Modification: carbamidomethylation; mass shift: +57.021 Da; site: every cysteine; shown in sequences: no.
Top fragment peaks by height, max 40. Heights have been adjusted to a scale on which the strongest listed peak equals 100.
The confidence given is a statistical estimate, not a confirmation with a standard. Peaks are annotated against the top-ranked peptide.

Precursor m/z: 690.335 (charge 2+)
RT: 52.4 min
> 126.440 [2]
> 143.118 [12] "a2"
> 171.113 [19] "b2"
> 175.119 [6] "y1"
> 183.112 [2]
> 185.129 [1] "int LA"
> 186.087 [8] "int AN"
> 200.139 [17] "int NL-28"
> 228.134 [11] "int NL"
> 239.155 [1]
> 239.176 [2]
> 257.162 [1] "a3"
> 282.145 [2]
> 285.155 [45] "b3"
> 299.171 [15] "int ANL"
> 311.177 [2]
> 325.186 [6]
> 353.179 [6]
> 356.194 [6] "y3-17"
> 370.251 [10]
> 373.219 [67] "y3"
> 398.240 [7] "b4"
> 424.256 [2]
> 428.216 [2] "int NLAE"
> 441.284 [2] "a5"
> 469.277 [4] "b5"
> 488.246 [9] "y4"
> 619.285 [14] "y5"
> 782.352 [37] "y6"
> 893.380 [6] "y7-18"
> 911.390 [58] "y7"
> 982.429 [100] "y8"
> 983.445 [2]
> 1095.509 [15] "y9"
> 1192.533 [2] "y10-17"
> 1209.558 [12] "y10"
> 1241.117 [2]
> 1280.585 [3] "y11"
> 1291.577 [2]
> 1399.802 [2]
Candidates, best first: {"VANLAEYMDPTR": "firm, 99%"}
Formula: C59H94N16O20S | Explained intensity: 92% | Bond coverage: 10 of 11 | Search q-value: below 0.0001 | Measured neutral mass: 1378.655 Da | Order not fixed by the main ion series: P10-T11

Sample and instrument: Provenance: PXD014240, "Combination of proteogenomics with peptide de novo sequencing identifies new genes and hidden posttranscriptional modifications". The sample comes from Sordaria macrospora. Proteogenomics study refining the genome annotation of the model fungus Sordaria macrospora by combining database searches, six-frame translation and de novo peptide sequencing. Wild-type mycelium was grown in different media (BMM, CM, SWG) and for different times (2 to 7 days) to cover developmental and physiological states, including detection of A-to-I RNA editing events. The sample: strain: R19027 (wild type); genotype: wild type; genome: PRJNA391581; material: mycelium; time: 7 days; medium: BMM liquid medium; method: trypsin digestion, pH 8. Protein cleavage by trypsin.